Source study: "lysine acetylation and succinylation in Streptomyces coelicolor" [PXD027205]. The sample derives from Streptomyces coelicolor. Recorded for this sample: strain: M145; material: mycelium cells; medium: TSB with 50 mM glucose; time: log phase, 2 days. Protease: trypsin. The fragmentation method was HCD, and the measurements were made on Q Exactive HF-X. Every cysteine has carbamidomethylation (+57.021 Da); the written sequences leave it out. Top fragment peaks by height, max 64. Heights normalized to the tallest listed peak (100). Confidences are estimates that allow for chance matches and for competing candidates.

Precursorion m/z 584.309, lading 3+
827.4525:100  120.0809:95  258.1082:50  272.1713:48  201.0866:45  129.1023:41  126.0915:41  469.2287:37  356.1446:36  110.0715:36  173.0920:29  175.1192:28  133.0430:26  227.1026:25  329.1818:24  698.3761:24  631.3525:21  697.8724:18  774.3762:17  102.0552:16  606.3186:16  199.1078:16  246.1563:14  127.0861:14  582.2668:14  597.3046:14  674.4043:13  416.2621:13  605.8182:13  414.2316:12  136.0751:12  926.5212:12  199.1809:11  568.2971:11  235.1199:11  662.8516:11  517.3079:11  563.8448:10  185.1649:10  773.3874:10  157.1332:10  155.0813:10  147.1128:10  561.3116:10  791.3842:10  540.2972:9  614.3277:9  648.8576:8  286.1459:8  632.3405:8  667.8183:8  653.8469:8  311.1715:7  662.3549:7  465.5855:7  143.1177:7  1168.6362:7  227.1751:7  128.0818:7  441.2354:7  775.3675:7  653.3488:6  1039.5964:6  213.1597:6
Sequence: AEGVPEELVPHK(ac)TFR
Chance of being right: 0.99
Mods: acetylation on K12
Molecular formula: C79H123N21O24
Calculated monoisotopic mass: 1749.9050 Da
Explained intensity: 51%
Backbone bonds with an ion: 8 of 14
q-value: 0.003
From protein: Glucose-6-phosphate isomerase 1 (pgi1, O88015)
Position in protein: 449-463
Taxon: Streptomyces coelicolor
Precursor neutral mass: 1749.905 Da
Fragment matches:
827.4525:100[y6]  120.0809:95[immonium F]  258.1082:50[b3]  272.1713:48[?]  201.0866:45[b2]  129.1023:41[?]  126.0915:41[immonium K(ac)-NH3]  469.2287:37[int. PEEL]  356.1446:36[int. PEE]  110.0715:36[immonium H]  173.0920:29[a2]  175.1192:28[y1]  133.0430:26[?]  227.1026:25[?]  329.1818:24[?]  698.3761:24[y11²⁺ isotope]  631.3525:21[?]  697.8724:18[y11²⁺]  774.3762:17[?]  102.0552:16[immonium E]  606.3186:16[?]  199.1078:16[?]  246.1563:14[?]  127.0861:14[?]  582.2668:14[?]  597.3046:14[?]  674.4043:13[?]  416.2621:13[?]  605.8182:13[?]  414.2316:12[y6²⁺]  136.0751:12[?]  926.5212:12[y7]  199.1809:11[?]  568.2971:11[int. PEELV]  235.1199:11[?]  662.8516:11[?]  517.3079:11[?]  563.8448:10[?]  185.1649:10[?]  773.3874:10[?]  157.1332:10[?]  155.0813:10[?]  147.1128:10[?]  561.3116:10[?]  791.3842:10[?]  540.2972:9[?]  614.3277:9[?]  648.8576:8[?]  286.1459:8[?]  632.3405:8[?]  667.8183:8[?]  653.8469:8[?]  311.1715:7[?]  662.3549:7[?]  465.5855:7[?]  143.1177:7[immonium K(ac)]  1168.6362:7[y9]  227.1751:7[?]  128.0818:7[?]  441.2354:7[?]  775.3675:7[?]  653.3488:6[?]  1039.5964:6[y8]  213.1597:6[?]